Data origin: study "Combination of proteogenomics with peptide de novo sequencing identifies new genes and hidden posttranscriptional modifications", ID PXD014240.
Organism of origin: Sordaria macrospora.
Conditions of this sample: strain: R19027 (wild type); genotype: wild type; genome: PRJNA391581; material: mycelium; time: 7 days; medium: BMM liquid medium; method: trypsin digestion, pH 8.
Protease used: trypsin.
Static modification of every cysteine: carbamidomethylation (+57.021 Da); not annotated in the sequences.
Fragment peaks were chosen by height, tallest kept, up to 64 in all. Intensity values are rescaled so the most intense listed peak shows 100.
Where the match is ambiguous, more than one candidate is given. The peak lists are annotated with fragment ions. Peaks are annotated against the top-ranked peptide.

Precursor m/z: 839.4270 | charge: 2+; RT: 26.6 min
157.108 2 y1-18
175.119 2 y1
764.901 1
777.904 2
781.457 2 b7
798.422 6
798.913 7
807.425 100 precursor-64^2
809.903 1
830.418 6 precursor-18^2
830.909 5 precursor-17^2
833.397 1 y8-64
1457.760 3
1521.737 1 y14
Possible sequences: {"RPVSIVESCAM[Oxidation]ASVR": "60%", "anything else": "40%"}